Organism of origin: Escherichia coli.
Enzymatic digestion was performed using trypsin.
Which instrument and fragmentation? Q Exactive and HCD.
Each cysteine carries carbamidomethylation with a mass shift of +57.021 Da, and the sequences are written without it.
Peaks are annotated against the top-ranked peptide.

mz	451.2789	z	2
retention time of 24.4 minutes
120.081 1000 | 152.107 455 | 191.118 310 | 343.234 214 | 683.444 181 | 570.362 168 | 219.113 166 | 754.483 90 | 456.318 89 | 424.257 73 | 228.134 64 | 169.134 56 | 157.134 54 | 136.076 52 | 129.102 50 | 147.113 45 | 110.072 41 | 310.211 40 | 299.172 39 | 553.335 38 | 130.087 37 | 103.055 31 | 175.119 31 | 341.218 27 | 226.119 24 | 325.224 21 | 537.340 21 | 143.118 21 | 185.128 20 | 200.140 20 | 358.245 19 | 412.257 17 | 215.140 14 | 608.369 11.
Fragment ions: imm. F = 120.081 | y1-H2O = 129.102 | y1-NH3 = 130.087 | y1 = 147.113 | int. AI-CO = 157.134 | int. AI = 185.128 | a2 = 191.118 | int. IN-CO = 200.140 | b2 = 219.113 | int. IN = 228.134 | int. AIN = 299.172 | int. LK[+68.0262] = 310.211 | y2-H2O = 325.224 | int. INL = 341.218 | y2 = 343.234 | int. AINL = 412.257 | int. NLK[+68.0262] = 424.257 | y3 = 456.318 | int. INLK[+68.0262] = 537.340 | y4-NH3 = 553.335 | y4 = 570.362 | y5 = 683.444 | y6 = 754.483
Match: FAINLK[+68.0262]K
How sure: 0.99
Modified residues: crotonylation on K6
Molecular formula: C44H72N10O10
Theoretical neutral mass: 900.5433 Da
Mass error: -0.0 ppm
Share of listed intensity explained: 79%
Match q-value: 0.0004
Taxon: Escherichia coli
Residues whose order the peaks leave open: none